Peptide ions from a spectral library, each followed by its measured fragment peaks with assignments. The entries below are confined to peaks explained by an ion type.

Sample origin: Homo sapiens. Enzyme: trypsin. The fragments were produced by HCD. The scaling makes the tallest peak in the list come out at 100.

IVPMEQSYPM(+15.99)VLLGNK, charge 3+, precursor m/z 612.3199
129.102 18 y1-H2O
130.086 2 y1-NH3
136.076 100 immonium Y
147.113 8 y1
185.165 81 a2
201.106 27 int(PM-CO)
213.160 38 b2
229.100 25 int(PM)
240.097 4 int(EQ-H2O)
244.129 5 y2-NH3
245.095 31 int(PM(+15.99))
258.109 3 int(EQ)
261.090 4 int(ME)
261.155 9 y2
301.150 2 y3-NH3
318.177 36 y3
328.169 5 int(VPM)
344.163 13 int(PM(+15.99)V)
358.143 30 int(PME)
412.256 13 y8-CH4SO(2+)
431.261 41 y4
441.251 4 b4
444.254 94 y8(2+)
457.251 9 int(PM(+15.99)VL)
486.203 29 int(PMEQ)
525.787 5 y9(2+)
544.346 41 y5
573.233 23 int(PMEQS)
643.414 47 y6
736.294 24 int(PMEQSY)
767.372 4 b7-H2O
779.901 7 y14-CH4SO(2+)
785.389 6 b7
790.452 14 y7
803.384 2 y14-NH3(2+)
811.900 15 y14(2+)
823.503 42 y8-CH4SO
887.501 68 y8
1050.569 4 y9
1073.597 4 y10-CH4SO
1137.596 7 y10
1192.539 3 b10
1330.707 3 y12-CH4SO
1394.690 5 y12
Assignment confidence: 99%